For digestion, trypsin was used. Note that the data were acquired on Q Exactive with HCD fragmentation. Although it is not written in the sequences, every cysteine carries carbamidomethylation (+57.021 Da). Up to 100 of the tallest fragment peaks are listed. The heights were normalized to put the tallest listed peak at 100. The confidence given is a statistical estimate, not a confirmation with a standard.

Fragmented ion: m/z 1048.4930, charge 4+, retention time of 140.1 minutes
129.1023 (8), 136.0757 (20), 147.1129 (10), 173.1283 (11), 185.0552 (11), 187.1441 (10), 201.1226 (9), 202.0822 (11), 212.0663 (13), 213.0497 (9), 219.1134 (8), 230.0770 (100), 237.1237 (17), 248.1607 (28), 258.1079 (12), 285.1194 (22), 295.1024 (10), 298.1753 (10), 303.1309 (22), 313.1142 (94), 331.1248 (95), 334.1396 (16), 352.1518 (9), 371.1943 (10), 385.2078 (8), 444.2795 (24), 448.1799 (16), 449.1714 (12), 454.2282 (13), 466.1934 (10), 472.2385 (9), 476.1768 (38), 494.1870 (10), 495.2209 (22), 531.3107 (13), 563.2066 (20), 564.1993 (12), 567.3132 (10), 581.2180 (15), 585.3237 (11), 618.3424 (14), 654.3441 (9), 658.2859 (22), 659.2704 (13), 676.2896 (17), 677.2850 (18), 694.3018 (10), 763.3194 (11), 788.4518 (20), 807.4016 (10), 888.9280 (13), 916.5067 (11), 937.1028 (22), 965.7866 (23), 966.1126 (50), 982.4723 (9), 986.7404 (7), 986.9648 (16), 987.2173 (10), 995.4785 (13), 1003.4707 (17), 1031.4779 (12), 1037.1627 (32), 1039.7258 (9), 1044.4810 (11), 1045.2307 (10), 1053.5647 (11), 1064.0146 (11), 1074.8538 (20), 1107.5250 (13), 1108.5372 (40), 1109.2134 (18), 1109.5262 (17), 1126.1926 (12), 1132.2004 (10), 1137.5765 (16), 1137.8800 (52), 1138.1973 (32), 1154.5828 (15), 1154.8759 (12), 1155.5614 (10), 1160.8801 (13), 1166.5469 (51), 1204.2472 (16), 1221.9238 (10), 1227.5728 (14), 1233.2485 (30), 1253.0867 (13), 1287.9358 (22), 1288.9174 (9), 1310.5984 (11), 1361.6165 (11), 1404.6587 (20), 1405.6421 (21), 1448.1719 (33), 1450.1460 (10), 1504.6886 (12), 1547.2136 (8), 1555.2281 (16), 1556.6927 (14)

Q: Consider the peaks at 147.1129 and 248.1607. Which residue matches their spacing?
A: That is a gap of 101.0478, so it matches threonine (T) (residue mass 101.0477).

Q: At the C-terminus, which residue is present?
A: K = lysine.

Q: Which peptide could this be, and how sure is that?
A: DNTYSLSSTLTLSSTDYQSHNVYACEVTHQGLSSPVTK (prob. 99%)

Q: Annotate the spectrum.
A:
y1+ 147.11
y2+ 248.16
y4+ 444.28
y5+ 531.31
y6+ 618.34
y8+ 788.45
y9+ 916.51
y10+ 1053.56
y15++ 807.40
y16++ 888.93
y18++ 995.48
y19++ 1064.01
y20++ 1107.53
y22++ 1253.09
y23++ 1310.60
y25++ 1404.66
y26++ 1448.17
y26+++ 965.79
y27++ 1504.69
y27+++ 1003.47
y28++ 1555.23
y28+++ 1037.16
y29+++ 1074.85
y30+++ 1108.54
y32+++ 1166.55
y33+++ 1204.25
y34+++ 1233.25
b2+ 230.08
b3+ 331.12
b4+ 494.19
b5+ 581.22
b6+ 694.30
y1-H2O+ 129.10
y11-NH3+ 1137.58
y18-NH3++ 986.96
b2-H2O+ 212.07
b2-NH3+ 213.05
b3-H2O+ 313.11
b4-H2O+ 476.18
b5-H2O+ 563.21
b5-NH3+ 564.20
b6-H2O+ 676.29
b6-NH3+ 677.29
b7-H2O+ 763.32
a2+ 202.08
a3+ 303.13
a4+ 466.19
int SL-CO 173.13
int SL 201.12
int PVT 298.18
int TYS-H2O 334.14
int TYS 352.15
int SSPV 371.19
int LSSP 385.21
imm Y 136.08
y26+++ isotope 966.11